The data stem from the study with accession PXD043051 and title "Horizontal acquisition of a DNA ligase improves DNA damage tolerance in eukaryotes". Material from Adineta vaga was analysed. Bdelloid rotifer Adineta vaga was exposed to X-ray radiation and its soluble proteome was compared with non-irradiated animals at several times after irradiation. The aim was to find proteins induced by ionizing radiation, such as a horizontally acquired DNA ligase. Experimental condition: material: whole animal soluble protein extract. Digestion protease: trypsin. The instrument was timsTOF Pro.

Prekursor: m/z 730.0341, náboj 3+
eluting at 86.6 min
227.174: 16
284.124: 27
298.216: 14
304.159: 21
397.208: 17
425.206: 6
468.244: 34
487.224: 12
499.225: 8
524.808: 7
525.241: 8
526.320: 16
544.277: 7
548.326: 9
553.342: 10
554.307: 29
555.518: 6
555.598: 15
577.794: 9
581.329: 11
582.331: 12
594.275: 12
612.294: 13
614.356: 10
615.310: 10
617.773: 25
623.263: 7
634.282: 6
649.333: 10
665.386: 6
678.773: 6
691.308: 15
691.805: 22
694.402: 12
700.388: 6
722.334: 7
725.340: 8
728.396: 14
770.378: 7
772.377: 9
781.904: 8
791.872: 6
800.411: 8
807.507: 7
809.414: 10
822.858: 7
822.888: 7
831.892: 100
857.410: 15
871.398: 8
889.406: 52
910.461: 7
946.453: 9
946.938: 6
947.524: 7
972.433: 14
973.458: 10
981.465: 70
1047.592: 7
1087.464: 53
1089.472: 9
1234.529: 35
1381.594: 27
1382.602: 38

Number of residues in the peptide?
Peptide length = 19 residues.

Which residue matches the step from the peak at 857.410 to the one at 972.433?
Spacing 115.023 -> aspartate (D), residue mass 115.027.

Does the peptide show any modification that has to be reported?
Negative.

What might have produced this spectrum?
LIAIDPAIFFDDSSEHIER, probability 99%

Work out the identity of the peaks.
- 227.174: b2
- 284.124: internal-DPA
- 298.216: b3
- 304.159: y2
- 397.208: internal-AIDP
- 526.320: b5
- 554.307: y4
- 617.773: y10++
- 691.308: y11++
- 691.805: y11++ iso1
- 694.402: b7
- 770.378: y6
- 807.507: b8
- 822.888: y14-H2O++
- 831.892: y14++
- 857.410: y7
- 889.406: y15++
- 972.433: y8
- 981.465: y17++
- 1087.464: y9
- 1234.529: y10
- 1381.594: y11
- 1382.602: y11 iso1

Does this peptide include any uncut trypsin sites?
No.